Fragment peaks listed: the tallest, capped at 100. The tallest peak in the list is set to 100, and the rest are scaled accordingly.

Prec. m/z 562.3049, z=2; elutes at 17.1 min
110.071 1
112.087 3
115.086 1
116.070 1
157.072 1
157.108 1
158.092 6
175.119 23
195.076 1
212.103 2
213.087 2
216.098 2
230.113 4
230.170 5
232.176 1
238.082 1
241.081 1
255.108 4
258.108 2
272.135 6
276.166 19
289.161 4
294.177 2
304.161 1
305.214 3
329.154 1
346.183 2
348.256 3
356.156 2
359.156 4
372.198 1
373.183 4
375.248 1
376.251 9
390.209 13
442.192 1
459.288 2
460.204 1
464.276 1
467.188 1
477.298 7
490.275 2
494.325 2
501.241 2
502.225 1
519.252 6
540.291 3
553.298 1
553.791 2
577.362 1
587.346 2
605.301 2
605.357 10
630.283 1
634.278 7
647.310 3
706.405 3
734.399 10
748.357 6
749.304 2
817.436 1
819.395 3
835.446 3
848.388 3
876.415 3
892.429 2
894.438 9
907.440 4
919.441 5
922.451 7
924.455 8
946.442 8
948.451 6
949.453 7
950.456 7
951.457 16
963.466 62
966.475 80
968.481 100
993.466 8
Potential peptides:
  (+304.21)-ATQETNR: 0.99
Formula: C39[13C]7H79N13[15N]2O17; Error: -0.1 ppm; Share of listed intensity explained: 26%; Residues whose order the peaks leave open: none
Peaks accounted for: {"175.119": "y1", "289.161": "y2", "390.209": "y3", "519.252": "y4", "647.310": "y5", "748.357": "y6", "376.251": "b1", "477.298": "b2", "605.357": "b3", "734.399": "b4", "835.446": "b5", "157.108": "y1-H2O", "158.092": "y1-NH3", "272.135": "y2-NH3", "372.198": "y3-H2O", "373.183": "y3-NH3", "501.241": "y4-H2O", "502.225": "y4-NH3", "630.283": "y5-NH3", "459.288": "b2-H2O", "587.346": "b3-H2O", "817.436": "b5-H2O", "348.256": "a1", "577.362": "a3", "706.405": "a4", "553.298": "precursor-H2O^2", "553.791": "precursor-NH3^2", "359.156": "internal-TQE", "460.204": "internal-TQET", "112.087": "imm(R-NH3)", "305.214": "intact tag"}

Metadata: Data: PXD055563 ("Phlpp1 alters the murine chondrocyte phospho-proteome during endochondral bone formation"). Sampled organism(s): Mus musculus. Sample details: material: chondrocytes; extract: total protein (unenriched); fraction: 02. The protein sample was treated with trypsin for digestion. Instrument of acquisition: Orbitrap Fusion Lumos.